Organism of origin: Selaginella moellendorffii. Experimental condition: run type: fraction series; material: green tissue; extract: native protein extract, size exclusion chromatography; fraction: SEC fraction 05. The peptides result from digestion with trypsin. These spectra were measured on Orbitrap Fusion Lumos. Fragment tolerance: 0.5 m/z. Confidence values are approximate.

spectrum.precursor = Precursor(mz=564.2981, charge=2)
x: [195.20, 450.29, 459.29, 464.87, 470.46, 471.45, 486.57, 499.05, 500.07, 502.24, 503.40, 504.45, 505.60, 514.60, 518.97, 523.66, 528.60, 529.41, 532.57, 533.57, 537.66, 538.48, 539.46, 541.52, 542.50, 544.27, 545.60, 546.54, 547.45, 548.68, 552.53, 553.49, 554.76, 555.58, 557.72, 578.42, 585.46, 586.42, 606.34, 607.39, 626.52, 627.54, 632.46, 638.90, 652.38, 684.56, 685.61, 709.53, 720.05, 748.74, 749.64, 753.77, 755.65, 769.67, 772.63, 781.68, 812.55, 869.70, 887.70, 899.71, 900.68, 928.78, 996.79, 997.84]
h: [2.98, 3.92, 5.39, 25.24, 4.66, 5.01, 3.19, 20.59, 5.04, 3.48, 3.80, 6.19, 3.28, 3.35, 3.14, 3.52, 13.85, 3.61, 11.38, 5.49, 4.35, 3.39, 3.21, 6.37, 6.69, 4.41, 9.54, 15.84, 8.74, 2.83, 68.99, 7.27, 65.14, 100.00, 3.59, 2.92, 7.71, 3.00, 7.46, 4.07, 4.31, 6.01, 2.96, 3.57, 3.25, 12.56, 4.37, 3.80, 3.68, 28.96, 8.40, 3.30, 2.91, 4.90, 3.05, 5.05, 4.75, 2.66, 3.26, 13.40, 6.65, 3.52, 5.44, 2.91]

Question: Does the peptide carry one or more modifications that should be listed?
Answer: No modifications to list.

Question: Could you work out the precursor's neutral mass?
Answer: It comes to 1126.582 Da, via (m/z − 1.00728) × 2.

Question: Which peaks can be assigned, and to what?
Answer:
459.29  y5
627.54  y7
684.56  y8
755.65  y9
812.55  y10
899.71  y11
996.79  y12
499.05  y12²⁺
555.58  p-H2O²⁺
685.61  y8 iso1
900.68  y11 iso1
997.84  y12 iso1

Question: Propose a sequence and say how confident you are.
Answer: MPSGAGPAGALAK (very high)

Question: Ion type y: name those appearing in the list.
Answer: y5, y7, y8, y9, y10, y11 and y12.

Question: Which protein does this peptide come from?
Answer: Prohibitin (SELMODRAFT_444067, D8S700), residues 9 to 21 (not unique: other genes encoding it, 1).

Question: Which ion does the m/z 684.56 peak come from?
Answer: You are looking at y8 at m/z 684.56, which corresponds to the last 8 residues (GPAGALAK), charge 1+.

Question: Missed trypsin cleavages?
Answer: No missed sites.